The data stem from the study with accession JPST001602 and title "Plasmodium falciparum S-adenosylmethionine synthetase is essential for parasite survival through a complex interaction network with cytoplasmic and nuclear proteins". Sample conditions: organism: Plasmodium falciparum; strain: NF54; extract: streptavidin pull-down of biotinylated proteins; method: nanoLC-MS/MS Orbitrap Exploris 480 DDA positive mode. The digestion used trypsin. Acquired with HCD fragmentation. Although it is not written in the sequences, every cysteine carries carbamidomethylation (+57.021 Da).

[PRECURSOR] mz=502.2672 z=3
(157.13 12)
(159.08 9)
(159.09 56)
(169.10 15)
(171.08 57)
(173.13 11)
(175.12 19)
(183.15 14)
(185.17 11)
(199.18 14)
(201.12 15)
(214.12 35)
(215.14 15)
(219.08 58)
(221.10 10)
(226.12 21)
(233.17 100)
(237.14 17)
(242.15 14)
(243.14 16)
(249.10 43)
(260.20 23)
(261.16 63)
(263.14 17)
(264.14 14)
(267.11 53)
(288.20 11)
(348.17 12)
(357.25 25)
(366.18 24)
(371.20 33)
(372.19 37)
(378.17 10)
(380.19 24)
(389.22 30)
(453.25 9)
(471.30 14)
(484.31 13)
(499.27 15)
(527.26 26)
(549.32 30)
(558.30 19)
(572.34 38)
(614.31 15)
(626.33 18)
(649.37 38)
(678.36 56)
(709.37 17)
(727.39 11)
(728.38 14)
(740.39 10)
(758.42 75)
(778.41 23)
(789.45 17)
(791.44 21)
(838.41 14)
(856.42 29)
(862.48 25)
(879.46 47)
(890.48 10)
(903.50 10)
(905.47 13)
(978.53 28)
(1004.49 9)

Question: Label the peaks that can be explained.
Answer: 389.22 -> y_3+ +QNK | 649.37 -> y_5+ +FL | 778.41 -> y_6+ +E | 879.46 -> y_7+ +T | 978.53 -> y_8+ +V | 558.30 -> y_9++ +H | 261.16 -> b_2+ +FI | 527.26 -> b_4+ +EH | 626.33 -> b_5+ +V | 856.42 -> b_7+ +TE | 371.20 -> y_3-H2O+ | 709.37 -> b_6-H2O+ | 838.41 -> b_7-H2O+ | 614.31 -> b_10-NH3++ | 233.17 -> a_2+ | 499.27 -> a_4+ | 348.17 -> internal-EHV-H2O | 366.18 -> internal-EHV | 378.17 -> internal-TEF | 380.19 -> internal-IEH

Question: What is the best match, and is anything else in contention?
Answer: FIEHVTEFLQNK
ID confidence: confident
Other candidates: none close

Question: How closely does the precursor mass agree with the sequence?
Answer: +5.0 ppm, based on a calculated m/z of 502.2647.